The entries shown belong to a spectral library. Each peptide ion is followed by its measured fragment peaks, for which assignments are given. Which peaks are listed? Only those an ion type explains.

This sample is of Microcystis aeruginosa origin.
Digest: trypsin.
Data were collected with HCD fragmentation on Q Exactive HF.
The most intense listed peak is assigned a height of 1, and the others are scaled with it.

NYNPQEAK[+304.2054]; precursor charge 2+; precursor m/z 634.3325
278.113: 1.000 [b2]
250.118: 0.981 [a2]
261.087: 0.920 [b2-NH3]
451.316: 0.711 [y1]
136.076: 0.676 [imm(Y)]
522.354: 0.623 [y2]
876.508: 0.554 [y5]
651.397: 0.526 [y3]
617.269: 0.347 [b5]
438.757: 0.314 [y5²⁺]
355.161: 0.270 [internal PQE]
392.156: 0.264 [b3]
305.210: 0.256 [cleaved tag]
375.129: 0.238 [b3-NH3]
Match probability: 0.99

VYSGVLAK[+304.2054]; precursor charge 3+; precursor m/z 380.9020
136.076: 1.000 [imm(Y)]
451.316: 0.869 [y1]
522.353: 0.539 [y2]
244.129: 0.521 [internal SGV]
235.144: 0.429 [a2]
379.197: 0.216 [a4]
290.114: 0.189 [internal YSG-H2O]
407.193: 0.182 [b4]
263.139: 0.163 [b2]
308.124: 0.120 [internal YSG]
389.182: 0.108 [b4-H2O]
Match probability: 0.98

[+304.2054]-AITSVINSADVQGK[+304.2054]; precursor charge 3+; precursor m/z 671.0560
451.315: 1.000 [y1]
508.338: 0.750 [y2]
776.480: 0.545 [b5]
659.401: 0.485 [b4-H2O]
376.248: 0.476 [b1]
305.210: 0.402 [cleaved tag]
677.411: 0.388 [b4]
489.331: 0.377 [b2]
758.468: 0.344 [b5-H2O]
619.368: 0.319 [y3-NH3]
889.564: 0.287 [b6]
636.389: 0.285 [y3]
Match probability: 0.99

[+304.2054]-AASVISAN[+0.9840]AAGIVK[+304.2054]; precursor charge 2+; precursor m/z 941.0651
376.246: 1.000 [b1]
451.314: 0.827 [y1]
633.383: 0.544 [b4]
534.315: 0.498 [b3]
746.468: 0.439 [b5]
447.283: 0.434 [b2]
615.374: 0.332 [b4-H2O]
550.384: 0.290 [y2]
305.209: 0.237 [cleaved tag]
516.304: 0.233 [b3-H2O]
1019.563: 0.220 [b8]
720.490: 0.187 [y4]
862.558: 0.158 [y6]
1218.664: 0.147 [b11]
1135.662: 0.128 [y9]
833.501: 0.122 [b6]
605.389: 0.120 [a4]
1161.647: 0.118 [b10]
348.250: 0.103 [a1]
815.491: 0.099 [b6-H2O]
886.531: 0.096 [b7-H2O]
Match probability: 0.99